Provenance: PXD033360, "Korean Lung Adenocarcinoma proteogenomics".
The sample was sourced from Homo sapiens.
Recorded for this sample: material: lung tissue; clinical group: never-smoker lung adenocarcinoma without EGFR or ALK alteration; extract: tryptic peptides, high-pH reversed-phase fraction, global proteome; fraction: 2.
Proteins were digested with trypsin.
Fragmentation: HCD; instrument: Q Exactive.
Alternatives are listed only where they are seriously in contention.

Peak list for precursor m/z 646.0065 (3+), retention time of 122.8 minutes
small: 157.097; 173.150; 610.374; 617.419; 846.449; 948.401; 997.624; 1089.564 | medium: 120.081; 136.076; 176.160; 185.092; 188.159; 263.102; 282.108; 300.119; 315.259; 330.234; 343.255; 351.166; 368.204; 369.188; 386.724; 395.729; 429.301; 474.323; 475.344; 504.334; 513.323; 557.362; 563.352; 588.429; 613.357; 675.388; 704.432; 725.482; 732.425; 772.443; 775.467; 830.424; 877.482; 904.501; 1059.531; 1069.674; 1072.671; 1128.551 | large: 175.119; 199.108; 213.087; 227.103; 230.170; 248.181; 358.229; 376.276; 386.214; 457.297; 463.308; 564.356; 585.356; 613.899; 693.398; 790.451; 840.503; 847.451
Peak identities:
  376.276 y1 +K[+229.1629]
  463.308 y2 +S
  564.356 y3 +T
  693.398 y4 +E
  790.451 y5 +P
  395.729 y5(2+)
  877.482 y6 +S
  1089.564 y8 +PD
  358.229 b1 +[+229.1629]-Q
  457.297 b2 +V
  585.356 b3 +Q
  732.425 b4 +F
  847.451 b5 +D
  1059.531 b7 +PD
  675.388 y4-18
  772.443 y5-18
  386.724 y5-18(2+)
  830.424 b5-17
  1128.551 b8-18
  330.234 a1
  429.301 a2
  557.362 a3
  704.432 a4
  157.097 SP-28 internal
  185.092 SP internal
  199.108 PE-28 internal
  213.087 DP internal
  227.103 PE internal
  263.102 FD internal
  282.108 PDS-18 internal
  300.119 PDS internal
  120.081 F immonium
  230.170 intact tag
Best candidate: [+229.1629]-QVQFDPDSPETSK[+229.1629] (99%)
Precursor error: -0.7 ppm
Share of listed intensity explained: 69%
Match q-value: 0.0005
Stretches of unproven order: P6-D7